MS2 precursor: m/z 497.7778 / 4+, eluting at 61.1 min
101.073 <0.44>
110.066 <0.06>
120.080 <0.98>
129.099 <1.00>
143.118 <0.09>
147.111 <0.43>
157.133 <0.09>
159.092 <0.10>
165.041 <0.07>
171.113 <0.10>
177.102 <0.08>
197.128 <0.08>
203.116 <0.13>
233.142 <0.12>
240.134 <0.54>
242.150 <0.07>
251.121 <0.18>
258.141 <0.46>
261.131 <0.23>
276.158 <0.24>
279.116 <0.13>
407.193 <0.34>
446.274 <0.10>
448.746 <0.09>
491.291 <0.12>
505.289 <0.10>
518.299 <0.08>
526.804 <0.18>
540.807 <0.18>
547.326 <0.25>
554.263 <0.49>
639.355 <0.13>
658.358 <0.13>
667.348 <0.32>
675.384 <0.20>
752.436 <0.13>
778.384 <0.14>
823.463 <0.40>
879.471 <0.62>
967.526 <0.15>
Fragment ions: 147.111 = y1 | 276.158 = y2 | 407.193 = y3 | 554.263 = y4 | 667.348 = y5 | 258.141 = b2 | 448.746 = b8 2+ | 505.289 = b9 2+ | 540.807 = b10 2+ | 778.384 = y6-NH3 | 240.134 = b2-H2O | 879.471 = b8-NH3 | 242.150 = int(LQ) | 251.121 = int(FM-CO) | 279.116 = int(FM) | 120.080 = Imm-F
Candidate: KEPGKVQEIALQIFMEK [99%]
Elemental formula: C90H150N22O26S | Share of listed intensity explained: 54% | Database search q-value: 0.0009 | Protein match: Vitellogenin (EOD39_12989, A0A662YPP2) | Order taken from the database: K1-E2, P3-E8, L11-Q12

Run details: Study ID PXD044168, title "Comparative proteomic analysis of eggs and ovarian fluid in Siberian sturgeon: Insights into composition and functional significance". The sample was sourced from Acipenser baerii. Digested with trypsin. Instrument: Orbitrap Exploris 480.